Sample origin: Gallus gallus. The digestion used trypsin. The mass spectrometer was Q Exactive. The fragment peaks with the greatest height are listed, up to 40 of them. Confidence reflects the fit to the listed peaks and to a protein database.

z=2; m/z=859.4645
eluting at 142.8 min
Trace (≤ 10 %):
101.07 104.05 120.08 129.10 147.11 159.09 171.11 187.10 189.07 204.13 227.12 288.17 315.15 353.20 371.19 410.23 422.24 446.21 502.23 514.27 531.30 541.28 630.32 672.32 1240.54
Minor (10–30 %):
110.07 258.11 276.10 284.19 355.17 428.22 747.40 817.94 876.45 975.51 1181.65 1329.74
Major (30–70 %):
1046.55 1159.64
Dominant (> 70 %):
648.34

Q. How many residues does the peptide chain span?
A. 16 residues in total.

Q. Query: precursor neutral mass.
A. 1716.914 Da, found by subtracting 1.00728 from the m/z and multiplying the difference by 2.

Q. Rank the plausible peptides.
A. MGSLGLLAVEVPEQFK - firm, 99%

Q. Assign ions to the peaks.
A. y1 (147.11), y3 (422.24), y5 (648.34), y6 (747.40), y7 (876.45), y8 (975.51), y9 (1046.55), y10 (1159.64), y12 (1329.74), b2 (189.07), b3 (276.10), b5 (446.21), b6-18 (541.28), internal LG (171.11), internal EQ (258.11), internal PEQF (502.23), imm(Q) (101.07), imm(M) (104.05), imm(F) (120.08)

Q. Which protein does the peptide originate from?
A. Short-chain specific acyl-CoA dehydrogenase, mitochondrial (ACADS, Q5ZL56), residues 78 to 93.

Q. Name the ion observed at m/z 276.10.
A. Ion b3 is the peak at m/z 276.10: the first 3 residues (MGS), charge 1+.